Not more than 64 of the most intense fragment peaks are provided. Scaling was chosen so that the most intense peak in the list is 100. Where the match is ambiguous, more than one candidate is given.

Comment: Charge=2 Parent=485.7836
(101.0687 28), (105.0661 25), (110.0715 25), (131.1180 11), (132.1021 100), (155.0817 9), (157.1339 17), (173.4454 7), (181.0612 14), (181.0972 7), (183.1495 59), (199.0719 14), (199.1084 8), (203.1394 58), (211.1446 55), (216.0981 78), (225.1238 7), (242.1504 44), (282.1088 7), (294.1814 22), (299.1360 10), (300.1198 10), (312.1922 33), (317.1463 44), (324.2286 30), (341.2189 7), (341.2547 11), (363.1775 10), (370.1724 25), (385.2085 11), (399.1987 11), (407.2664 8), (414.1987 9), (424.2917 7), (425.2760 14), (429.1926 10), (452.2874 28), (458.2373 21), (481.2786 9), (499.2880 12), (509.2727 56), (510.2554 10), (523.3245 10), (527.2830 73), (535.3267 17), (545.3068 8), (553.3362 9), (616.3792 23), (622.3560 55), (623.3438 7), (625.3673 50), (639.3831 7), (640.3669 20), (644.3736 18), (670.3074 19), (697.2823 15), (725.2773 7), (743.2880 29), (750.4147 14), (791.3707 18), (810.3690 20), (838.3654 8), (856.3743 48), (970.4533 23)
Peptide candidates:
- SQTPILQAL | 99%
Modified residues: none
Formula: C43H75N11O14
From protein: Integrator complex subunit 3 (INTS3, Q68E01)
Position in protein: 944-952
Organism: Homo sapiens
Precursor neutral mass: 969.553 Da
Assigned peaks: y1 = 132.1021; b2-NH3 = 199.0719; y2 = 203.1394; b2 = 216.0981; internal-TPI-H2O = 294.1814; b3-H2O = 299.1360; b3-NH3 = 300.1198; internal-TPI = 312.1922; b3 = 317.1463; internal-PIL = 324.2286; b4 = 414.1987; internal-TPIL = 425.2760; internal-PILQ = 452.2874; a5 = 499.2880; b5-H2O = 509.2727; b5-NH3 = 510.2554; internal-PILQA = 523.3245; b5 = 527.2830; b6-H2O = 622.3560; b6-NH3 = 623.3438; b6 = 640.3669; b7-H2O = 750.4147

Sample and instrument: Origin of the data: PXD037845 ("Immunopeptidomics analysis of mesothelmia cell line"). This sample is of Homo sapiens origin. The workflow contained no protease digestion step. The spectra were recorded on Orbitrap Fusion.